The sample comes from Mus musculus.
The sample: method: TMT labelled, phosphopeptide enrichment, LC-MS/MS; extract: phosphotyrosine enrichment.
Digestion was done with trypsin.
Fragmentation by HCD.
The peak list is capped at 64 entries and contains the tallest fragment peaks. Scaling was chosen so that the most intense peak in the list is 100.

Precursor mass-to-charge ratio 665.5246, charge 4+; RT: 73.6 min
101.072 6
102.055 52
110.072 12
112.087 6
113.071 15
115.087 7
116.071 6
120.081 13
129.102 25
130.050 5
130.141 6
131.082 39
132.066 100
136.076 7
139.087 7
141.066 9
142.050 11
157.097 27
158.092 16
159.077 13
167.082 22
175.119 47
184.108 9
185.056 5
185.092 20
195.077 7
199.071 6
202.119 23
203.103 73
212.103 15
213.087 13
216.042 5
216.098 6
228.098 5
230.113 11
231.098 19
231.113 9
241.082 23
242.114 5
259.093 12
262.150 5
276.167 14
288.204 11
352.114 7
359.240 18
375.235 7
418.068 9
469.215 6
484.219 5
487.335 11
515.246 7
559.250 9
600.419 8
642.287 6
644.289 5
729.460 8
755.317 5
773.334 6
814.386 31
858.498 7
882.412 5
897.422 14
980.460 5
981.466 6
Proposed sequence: KGAEEEEEEEDDDS[+79.9663]EEEIKAIR
Confidence: 90%
Modified residues: phosphorylation on S14; Formula: C103H164N27O53P; Explained intensity: 26%; Neutral mass: 2658.069 Da; Residues whose order the peaks leave open: K1-E5, E8-E15
Fragment matches:
102.055  imm E
175.119  y1
185.092  b4-NH3^2+
359.240  y3
158.092  y1-NH3
120.081  b3-H2O^2+
288.204  y2
487.335  y4
600.419  y5
729.460  y6
858.498  y7
515.246  b5
773.334  b7
112.087  imm R-NH3
755.317  b7-H2O
644.289  b6